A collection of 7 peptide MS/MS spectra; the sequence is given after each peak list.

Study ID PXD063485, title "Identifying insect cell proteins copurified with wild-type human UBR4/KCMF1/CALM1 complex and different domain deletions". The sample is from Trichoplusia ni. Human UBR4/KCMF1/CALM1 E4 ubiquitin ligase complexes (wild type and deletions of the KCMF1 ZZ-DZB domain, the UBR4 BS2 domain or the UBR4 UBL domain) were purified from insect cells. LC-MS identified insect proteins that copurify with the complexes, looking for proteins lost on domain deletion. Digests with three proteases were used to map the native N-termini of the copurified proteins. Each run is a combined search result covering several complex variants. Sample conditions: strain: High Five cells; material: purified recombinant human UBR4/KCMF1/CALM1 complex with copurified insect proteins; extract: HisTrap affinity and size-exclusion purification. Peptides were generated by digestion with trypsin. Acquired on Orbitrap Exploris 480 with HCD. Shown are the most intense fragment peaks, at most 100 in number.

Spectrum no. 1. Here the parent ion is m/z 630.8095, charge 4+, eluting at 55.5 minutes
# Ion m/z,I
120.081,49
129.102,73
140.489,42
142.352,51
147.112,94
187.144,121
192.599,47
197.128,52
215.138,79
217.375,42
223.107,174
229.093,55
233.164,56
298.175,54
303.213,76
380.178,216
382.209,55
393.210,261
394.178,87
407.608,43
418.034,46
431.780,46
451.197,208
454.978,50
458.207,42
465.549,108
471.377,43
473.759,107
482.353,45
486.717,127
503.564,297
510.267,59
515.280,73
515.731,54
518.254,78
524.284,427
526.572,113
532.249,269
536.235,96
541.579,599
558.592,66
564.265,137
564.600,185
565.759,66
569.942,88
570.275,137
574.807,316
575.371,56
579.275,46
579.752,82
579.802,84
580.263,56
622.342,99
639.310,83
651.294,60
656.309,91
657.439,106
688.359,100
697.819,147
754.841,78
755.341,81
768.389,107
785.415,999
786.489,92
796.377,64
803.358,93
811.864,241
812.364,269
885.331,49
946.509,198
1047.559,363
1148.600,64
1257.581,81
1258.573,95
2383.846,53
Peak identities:
mz,ion
147.11,y1 +K
518.25,y4 +NQE
688.36,y6 +GL
785.42,y7 +P
393.21,y7 2+
394.18,b7 2+
451.20,b8 2+ +N
486.72,b9 2+ +A
579.75,b10 2+ +W
1257.58,b11 +V
697.82,b12 2+ +H
465.55,b12 3+
754.84,b13 2+ +N
503.56,b13 3+
811.86,b14 2+ +N
541.58,b14 3+
579.28,b15 3+ +I
129.10,y1-H2O
768.39,y7-NH3
803.36,b14-NH3 2+
223.11,a2
229.09,internal-NN
382.21,internal-NIPG
510.27,internal-PGLNQ
639.31,internal-PGLNQE
755.34,b13 2+ iso1
812.36,b14 2+ iso1
1258.57,b11 iso1
Rank 1: SYARDGHNAWVHNNIPGLNQEK [99%]
Molecular formula: C109H162N36O34; Calculated monoisotopic mass: 2519.2054 Da; Intensity explained: 50%; Order not fixed by the main ion series: S1-H7, G17-L18, N19-E21

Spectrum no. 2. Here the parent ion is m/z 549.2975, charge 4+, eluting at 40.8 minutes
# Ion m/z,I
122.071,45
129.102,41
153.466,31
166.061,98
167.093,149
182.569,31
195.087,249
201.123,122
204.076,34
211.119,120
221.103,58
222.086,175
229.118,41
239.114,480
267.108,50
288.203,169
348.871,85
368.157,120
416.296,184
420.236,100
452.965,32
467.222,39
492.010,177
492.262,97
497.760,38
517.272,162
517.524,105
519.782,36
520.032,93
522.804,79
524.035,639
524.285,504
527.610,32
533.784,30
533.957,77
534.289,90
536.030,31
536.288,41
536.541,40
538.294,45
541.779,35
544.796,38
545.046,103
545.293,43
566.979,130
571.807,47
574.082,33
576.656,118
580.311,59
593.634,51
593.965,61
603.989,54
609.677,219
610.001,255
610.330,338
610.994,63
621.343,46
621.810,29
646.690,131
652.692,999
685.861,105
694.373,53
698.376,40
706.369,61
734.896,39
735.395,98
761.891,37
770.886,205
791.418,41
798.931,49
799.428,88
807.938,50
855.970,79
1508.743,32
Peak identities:
mz,ion
416.30,y3 +IRK
522.80,y8 2+
348.87,y8 3+
420.24,y10 3+ +VD
694.37,y11 2+ +E
807.94,y13 2+ +QV
576.66,y14 3+ +I
609.68,y15 3+ +V
652.69,y16 3+ +E
698.38,y17 3+ +H
524.04,y17 4+
239.11,b2 +TH
368.16,b3 +E
467.22,b4 +V
580.31,b5 +I
517.27,b13 3+
593.63,b15 3+ +ND
129.10,y1-H2O
571.81,y9-NH3 2+
621.34,y10-NH3 2+
685.86,y11-NH3 2+
734.90,y12-H2O 2+
735.40,y12-NH3 2+
798.93,y13-H2O 2+
799.43,y13-NH3 2+
855.97,y14-NH3 2+
221.10,b2-H2O
211.12,a2
544.80,prec-H2O 4+
545.05,prec-NH3 4+
201.12,internal-EV-CO
229.12,internal-EV
267.11,internal-HE
524.29,y17 4+ iso1
545.29,prec-NH3 4+ iso1
593.97,b15 3+ iso1
Rank 1: THEVIQVEVDRSRNDIRK [99%]
Molecular formula: C91H156N32O31; Calculated monoisotopic mass: 2193.1614 Da; Intensity explained: 61%; Order not fixed by the main ion series: Q6-V7, V9-D10, R11-R13, N14-D15, I16-K18

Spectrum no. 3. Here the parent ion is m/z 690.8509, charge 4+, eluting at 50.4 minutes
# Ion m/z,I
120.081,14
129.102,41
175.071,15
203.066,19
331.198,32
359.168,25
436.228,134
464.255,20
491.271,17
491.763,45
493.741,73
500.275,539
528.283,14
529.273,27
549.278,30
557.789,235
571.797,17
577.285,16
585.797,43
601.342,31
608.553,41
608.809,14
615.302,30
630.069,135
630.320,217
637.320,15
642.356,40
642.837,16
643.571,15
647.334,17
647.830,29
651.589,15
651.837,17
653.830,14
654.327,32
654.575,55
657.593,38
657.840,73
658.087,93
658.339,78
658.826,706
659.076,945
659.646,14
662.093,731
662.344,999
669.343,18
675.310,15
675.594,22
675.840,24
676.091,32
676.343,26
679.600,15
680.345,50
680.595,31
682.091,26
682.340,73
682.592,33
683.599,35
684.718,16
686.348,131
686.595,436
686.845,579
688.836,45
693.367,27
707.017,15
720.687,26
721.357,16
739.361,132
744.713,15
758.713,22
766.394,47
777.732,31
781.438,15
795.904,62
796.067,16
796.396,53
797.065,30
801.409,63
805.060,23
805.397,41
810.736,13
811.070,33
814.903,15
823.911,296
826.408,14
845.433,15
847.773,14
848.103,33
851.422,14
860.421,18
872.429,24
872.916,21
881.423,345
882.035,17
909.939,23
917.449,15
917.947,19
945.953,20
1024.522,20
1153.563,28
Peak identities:
mz,ion
331.20,y3 +PSK
601.34,y6 +GGR
500.28,y10 2+
557.79,y11 2+ +D
615.30,y12 2+ +D
688.84,y13 2+ +F
739.36,y14 2+ +T
795.90,y15 2+ +L
860.42,y16 2+ +E
917.45,y17 2+ +N
707.02,y19 3+ +RE
744.71,y20 3+ +I
777.73,y21 3+ +V
801.41,y22 3+ +A
662.09,y24 4+ +SR
203.07,b2 +DS
359.17,b3 +R
529.27,b5 +AV
642.36,b6 +I
464.26,b8 2+ +RE
585.80,b10 2+ +NE
766.39,b13 2+ +LTF
823.91,b14 2+ +D
881.42,b15 2+ +D
909.94,b16 2+ +G
720.69,b19 3+ +ANR
810.74,b22 3+ +GGR
129.10,y1-H2O
491.27,y10-H2O 2+
491.76,y10-NH3 2+
549.28,y11-NH3 2+
851.42,y16-H2O 2+
781.44,b7-NH3
1024.52,b9-NH3
1153.56,b10-NH3
577.29,b10-NH3 2+
814.90,b14-H2O 2+
872.92,b15-NH3 2+
175.07,a2
686.35,prec-H2O 4+
686.60,prec-NH3 4+
120.08,imm F
662.34,y24 4+ iso1
686.85,prec-NH3 4+ iso1
811.07,b22 3+ iso1
917.95,y17 2+ iso1
Rank 1: DSRAVIRENELTFDDGANRGGRPSK [99%]
Molecular formula: C113H186N40O41; Calculated monoisotopic mass: 2759.3699 Da; Intensity explained: 60%; Order not fixed by the main ion series: R7-E8, A17-R19, G20-R22, P23-K25

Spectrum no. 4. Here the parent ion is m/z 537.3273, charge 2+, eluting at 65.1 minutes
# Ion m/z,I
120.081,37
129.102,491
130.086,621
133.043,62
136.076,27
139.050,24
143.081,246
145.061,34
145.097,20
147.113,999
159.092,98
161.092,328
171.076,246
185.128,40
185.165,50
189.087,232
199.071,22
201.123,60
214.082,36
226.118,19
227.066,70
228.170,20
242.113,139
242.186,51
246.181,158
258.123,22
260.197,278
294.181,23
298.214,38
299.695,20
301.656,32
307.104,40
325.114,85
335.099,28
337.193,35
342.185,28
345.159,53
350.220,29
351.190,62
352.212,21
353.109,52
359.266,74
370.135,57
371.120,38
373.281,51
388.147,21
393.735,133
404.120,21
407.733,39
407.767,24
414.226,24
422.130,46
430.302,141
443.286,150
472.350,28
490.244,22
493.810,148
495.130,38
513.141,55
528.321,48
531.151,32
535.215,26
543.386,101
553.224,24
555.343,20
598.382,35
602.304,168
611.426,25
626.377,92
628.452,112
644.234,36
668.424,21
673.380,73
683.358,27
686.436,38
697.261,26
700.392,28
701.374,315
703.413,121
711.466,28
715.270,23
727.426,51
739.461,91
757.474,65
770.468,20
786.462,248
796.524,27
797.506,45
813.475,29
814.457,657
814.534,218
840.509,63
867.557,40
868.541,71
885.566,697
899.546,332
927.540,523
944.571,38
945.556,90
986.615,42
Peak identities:
mz,ion
147.11,y1 +K
260.20,y2 +L
373.28,y3 +L
472.35,y4 +V
628.45,y5 +R
814.53,y6 +W
407.77,y6 2+
885.57,y7 +A
443.29,y7 2+
986.62,y8 +T
493.81,y8 2+
189.09,b2 +ST
602.30,b5 +AWR
301.66,b5 2+
701.37,b6 +V
351.19,b6 2+
814.46,b7 +L
407.73,b7 2+
927.54,b8 +L
129.10,y1-H2O
130.09,y1-NH3
242.19,y2-H2O
611.43,y5-NH3
797.51,y6-NH3
868.54,y7-NH3
171.08,b2-H2O
242.11,b3-H2O
683.36,b6-H2O
342.19,b6-H2O 2+
161.09,a2
673.38,a6
786.46,a7
899.55,a8
528.32,prec-H2O 2+
258.12,internal-AW
414.23,internal-AWR
555.34,internal-WRVL
159.09,imm W
Rank 1: STAWRVLLK [99%]
Molecular formula: C50H84N14O12; Calculated monoisotopic mass: 1072.6393 Da; Intensity explained: 71%; Order not fixed by the main ion series: none

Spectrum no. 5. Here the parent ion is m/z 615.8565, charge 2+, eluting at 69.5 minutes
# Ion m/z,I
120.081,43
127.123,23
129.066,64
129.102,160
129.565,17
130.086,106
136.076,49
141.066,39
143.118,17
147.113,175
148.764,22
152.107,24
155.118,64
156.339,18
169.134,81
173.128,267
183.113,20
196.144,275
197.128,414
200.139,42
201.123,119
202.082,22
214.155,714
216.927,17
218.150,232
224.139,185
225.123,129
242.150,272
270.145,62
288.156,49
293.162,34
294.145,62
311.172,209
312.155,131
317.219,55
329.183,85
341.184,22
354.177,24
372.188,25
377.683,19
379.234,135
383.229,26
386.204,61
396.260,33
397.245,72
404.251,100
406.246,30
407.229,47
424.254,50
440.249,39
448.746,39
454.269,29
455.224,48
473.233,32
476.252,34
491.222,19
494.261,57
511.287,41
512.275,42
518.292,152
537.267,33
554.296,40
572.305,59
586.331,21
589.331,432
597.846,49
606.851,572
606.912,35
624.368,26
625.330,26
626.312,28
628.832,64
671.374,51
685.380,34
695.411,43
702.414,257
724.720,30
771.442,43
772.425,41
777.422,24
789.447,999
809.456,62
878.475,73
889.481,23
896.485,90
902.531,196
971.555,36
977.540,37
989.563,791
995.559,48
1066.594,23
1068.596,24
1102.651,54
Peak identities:
mz,ion
147.11,y1 +K
218.15,y2 +A
317.22,y3 +V
404.25,y4 +S
518.29,y5 +N
589.33,y6 +A
702.41,y7 +L
789.45,y8 +S
902.53,y9 +I
989.56,y10 +S
1102.65,y11 +L
242.15,b2 +QL
329.18,b3 +S
129.10,y1-H2O
130.09,y1-NH3
200.14,y2-H2O
201.12,y2-NH3
572.31,y6-NH3
771.44,y8-H2O
772.43,y8-NH3
971.56,y10-H2O
224.14,b2-H2O
225.12,b2-NH3
311.17,b3-H2O
312.16,b3-NH3
424.25,b4-H2O
511.29,b5-H2O
512.28,b5-NH3
624.37,b6-H2O
695.41,b7-H2O
809.46,b8-H2O
896.49,b9-H2O
995.56,b10-H2O
1066.59,b11-H2O
214.16,a2
606.85,prec-H2O 2+
202.08,internal-NS
270.15,internal-SIS-H2O
288.16,internal-SIS
372.19,internal-ANSV
386.20,internal-SLAN
Rank 1: QLSISLANSVAK [99%]
Molecular formula: C53H95N15O18; Calculated monoisotopic mass: 1229.6980 Da; Intensity explained: 71%; Order not fixed by the main ion series: none

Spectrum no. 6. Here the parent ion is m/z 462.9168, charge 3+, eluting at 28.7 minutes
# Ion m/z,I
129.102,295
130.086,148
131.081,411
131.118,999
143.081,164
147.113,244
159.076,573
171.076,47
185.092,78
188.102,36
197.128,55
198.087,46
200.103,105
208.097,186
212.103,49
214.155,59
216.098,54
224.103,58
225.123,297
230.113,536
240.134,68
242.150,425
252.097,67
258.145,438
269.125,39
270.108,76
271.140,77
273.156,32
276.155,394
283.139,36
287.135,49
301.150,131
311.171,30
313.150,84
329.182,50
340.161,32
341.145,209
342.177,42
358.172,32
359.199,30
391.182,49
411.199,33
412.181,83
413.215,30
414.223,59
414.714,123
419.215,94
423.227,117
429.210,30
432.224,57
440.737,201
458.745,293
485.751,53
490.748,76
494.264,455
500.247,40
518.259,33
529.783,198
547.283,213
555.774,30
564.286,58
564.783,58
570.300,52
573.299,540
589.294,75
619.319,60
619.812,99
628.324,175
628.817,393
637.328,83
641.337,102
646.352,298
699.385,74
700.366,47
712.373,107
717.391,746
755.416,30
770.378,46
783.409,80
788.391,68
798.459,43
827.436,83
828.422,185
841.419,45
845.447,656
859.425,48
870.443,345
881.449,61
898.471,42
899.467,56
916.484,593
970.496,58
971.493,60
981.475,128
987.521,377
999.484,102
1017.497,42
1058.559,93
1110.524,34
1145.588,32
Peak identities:
mz,ion
147.11,y1 +K
276.16,y2 +E
391.18,y3 +D
547.28,y4 +R
646.35,y5 +V
717.39,y6 +A
359.20,y6 2+
845.45,y7 +Q
423.23,y7 2+
916.48,y8 +A
458.75,y8 2+
987.52,y9 +A
494.26,y9 2+
1058.56,y10 +A
529.78,y10 2+
1145.59,y11 +S
573.30,y11 2+
637.33,y12 2+ +Q
242.15,b2 +LQ
329.18,b3 +S
129.10,y1-H2O
130.09,y1-NH3
258.15,y2-H2O
699.39,y6-H2O
700.37,y6-NH3
827.44,y7-H2O
828.42,y7-NH3
414.22,y7-H2O 2+
414.71,y7-NH3 2+
898.47,y8-H2O
970.50,y9-NH3
485.75,y9-NH3 2+
564.78,y11-NH3 2+
628.32,y12-H2O 2+
628.82,y12-NH3 2+
225.12,b2-NH3
311.17,b3-H2O
214.16,a2
131.08,internal-SA-CO
143.08,internal-AA
159.08,internal-SA
188.10,internal-QS-CO
198.09,internal-QS-H2O
200.10,internal-AQ
212.10,internal-SAA-H2O
216.10,internal-QS
230.11,internal-SAA
269.13,internal-QSA-H2O
271.14,internal-AAQ
287.14,internal-QSA
301.15,internal-SAAA
342.18,internal-AAAQ
358.17,internal-QSAA
500.25,internal-VRDE
971.49,y9-NH3 iso1
Rank 1: LQSAAAQAVRDEK [99%]
Molecular formula: C57H99N19O21; Calculated monoisotopic mass: 1385.7263 Da; Intensity explained: 71%; Order not fixed by the main ion series: none

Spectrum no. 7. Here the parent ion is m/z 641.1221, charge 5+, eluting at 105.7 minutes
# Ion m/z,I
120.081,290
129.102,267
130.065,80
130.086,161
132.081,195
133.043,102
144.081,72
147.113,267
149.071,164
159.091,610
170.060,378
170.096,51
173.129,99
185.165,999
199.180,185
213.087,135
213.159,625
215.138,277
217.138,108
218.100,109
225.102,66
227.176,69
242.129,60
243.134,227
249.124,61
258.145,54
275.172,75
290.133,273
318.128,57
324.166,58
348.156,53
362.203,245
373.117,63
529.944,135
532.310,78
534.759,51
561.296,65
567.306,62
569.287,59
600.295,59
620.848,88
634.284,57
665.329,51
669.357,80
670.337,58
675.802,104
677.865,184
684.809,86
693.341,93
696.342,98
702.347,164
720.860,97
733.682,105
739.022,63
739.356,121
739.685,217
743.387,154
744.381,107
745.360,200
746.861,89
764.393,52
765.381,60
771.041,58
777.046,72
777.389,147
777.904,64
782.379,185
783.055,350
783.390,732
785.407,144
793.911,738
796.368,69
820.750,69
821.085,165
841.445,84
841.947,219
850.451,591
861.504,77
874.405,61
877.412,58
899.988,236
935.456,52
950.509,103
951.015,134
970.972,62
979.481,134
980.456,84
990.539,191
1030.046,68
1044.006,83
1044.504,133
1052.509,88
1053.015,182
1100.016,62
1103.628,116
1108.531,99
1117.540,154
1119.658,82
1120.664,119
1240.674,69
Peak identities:
mz,ion
147.11,y1 +K
861.50,y7
990.54,y8 +E
1103.63,y9 +L
1240.67,y10 +H
620.85,y10 2+
677.87,y11 2+ +N
743.39,y12 2+ +M
793.91,y13 2+ +T
850.45,y14 2+ +L
567.31,y14 3+
899.99,y15 2+ +V
950.51,y16 2+ +T
318.13,b2 +WM
129.10,y1-H2O
130.09,y1-NH3
669.36,y11-NH3 2+
785.41,y13-NH3 2+
841.45,y14-H2O 2+
841.95,y14-NH3 2+
290.13,a2
324.17,internal-SVH
120.08,imm F
133.04,imm C(cam)
159.09,imm W
951.02,y16 2+ iso1
Rank 1: WMLSVHQDFGTTVLTMNHLETLRC[+57.0215]ALK [90%]
Molecular formula: C141H225N39O40S3; Calculated monoisotopic mass: 3200.5933 Da; Intensity explained: 35%; Order not fixed by the main ion series: W1-M2, L3-T11, T21-L26